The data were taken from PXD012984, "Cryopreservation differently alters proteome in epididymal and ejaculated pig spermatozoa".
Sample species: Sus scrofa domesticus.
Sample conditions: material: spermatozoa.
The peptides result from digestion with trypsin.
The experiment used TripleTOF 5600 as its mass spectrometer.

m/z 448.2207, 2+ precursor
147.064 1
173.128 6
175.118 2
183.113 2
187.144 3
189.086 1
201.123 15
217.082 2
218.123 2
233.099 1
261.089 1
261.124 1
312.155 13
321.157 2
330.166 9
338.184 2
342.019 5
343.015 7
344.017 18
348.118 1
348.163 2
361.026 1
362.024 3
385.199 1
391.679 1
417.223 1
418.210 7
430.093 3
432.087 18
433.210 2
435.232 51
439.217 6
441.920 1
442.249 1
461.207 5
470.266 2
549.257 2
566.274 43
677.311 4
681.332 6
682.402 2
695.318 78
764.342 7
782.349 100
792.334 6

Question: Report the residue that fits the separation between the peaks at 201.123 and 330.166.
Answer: The gap is 129.043, which matches glutamate (E), residue mass 129.043.

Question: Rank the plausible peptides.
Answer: LSEMPYR
Assignment confidence: 99%

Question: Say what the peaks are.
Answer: 175.118 y1+ | 338.184 y2+ | 435.232 y3+ | 566.274 y4+ | 695.318 y5+ | 348.163 y5++ | 782.349 y6+ | 391.679 y6++ | 201.123 b2+ | 330.166 b3+ | 461.207 b4+ | 321.157 y2-NH3+ | 417.223 y3-H2O+ | 418.210 y3-NH3+ | 677.311 y5-H2O+ | 764.342 y6-H2O+ | 183.113 b2-H2O+ | 312.155 b3-H2O+ | 173.128 a2+ | 433.210 a4+ | 439.217 parent-H2O++ | 189.086 internal SE-CO | 217.082 internal SE | 261.089 internal EM | 261.124 internal PY